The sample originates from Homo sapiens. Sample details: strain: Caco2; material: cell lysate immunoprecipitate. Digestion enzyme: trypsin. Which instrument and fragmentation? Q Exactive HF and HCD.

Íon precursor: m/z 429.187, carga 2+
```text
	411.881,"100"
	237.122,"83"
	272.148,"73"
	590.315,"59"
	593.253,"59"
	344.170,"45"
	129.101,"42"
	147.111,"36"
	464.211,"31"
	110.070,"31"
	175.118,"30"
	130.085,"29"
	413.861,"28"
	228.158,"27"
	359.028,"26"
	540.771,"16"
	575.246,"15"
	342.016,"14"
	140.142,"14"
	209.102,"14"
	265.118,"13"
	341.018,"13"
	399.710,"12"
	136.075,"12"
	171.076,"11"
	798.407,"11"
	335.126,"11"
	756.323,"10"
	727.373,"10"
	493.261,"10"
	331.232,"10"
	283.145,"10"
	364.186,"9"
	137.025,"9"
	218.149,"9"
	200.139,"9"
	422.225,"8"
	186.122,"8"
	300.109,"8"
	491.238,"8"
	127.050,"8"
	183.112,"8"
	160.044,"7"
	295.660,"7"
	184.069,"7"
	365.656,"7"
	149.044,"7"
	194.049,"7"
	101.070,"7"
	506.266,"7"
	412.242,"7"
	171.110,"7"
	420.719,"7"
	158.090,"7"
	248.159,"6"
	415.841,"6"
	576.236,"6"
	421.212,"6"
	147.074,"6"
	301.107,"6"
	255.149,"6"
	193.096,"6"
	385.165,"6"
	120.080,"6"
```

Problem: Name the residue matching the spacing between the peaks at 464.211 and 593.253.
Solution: The match is glutamate (E): gap 129.042, residue mass 129.043.

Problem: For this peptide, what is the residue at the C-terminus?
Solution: R, arginine.

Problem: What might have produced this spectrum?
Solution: TYESSDR - 0.95

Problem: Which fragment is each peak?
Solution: a2 at 237.122, y5 at 593.253, y4 at 464.211, y1 at 175.118, y5-H2O at 575.246, b2 at 265.118, imm Y at 136.075, y6 at 756.323, y1-NH3 at 158.090

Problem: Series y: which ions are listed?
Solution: y1, y4, y5 and y6.

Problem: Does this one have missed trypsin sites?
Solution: No site was missed.

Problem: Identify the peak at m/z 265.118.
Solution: m/z 265.118 is labelled b2, which refers to the first 2 residues (TY), charge 1+.

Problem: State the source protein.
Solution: Protein-glutamine gamma-glutamyltransferase K (TGM1, P22735), residues 156 to 162.